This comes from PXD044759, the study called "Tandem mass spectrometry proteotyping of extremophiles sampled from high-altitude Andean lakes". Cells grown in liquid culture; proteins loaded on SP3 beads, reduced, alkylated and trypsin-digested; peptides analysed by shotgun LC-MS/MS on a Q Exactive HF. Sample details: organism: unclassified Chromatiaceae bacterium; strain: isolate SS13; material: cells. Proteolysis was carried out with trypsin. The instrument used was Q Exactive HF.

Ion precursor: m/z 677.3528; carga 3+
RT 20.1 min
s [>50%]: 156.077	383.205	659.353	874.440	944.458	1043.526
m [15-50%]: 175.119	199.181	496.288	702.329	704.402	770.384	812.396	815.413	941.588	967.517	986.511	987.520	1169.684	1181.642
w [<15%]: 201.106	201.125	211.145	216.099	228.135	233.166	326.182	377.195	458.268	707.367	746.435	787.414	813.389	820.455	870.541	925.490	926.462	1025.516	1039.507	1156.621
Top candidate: KLTDEDIEVLSQYLGGLH, probability 99%
Elemental formula: C90H144N22O31; Bonds covered: 12 of 17; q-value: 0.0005; Order taken from the database: K1-D4, E5-D6, G16-L17
Assignments: 944.458: b8; 1043.526: b9; 874.440: y8; 659.353: y6; 156.077: y1; 383.205: y4; 815.413: b7; 496.288: y5; 702.329: b6; 987.520: y9; 770.384: y7-NH3; 1025.516: b9-H2O; 216.099: int(SQ); 326.182: y3; 201.125: int(LS); 1156.621: b10; 228.135: int(LGG); 458.268: b4; 787.414: y7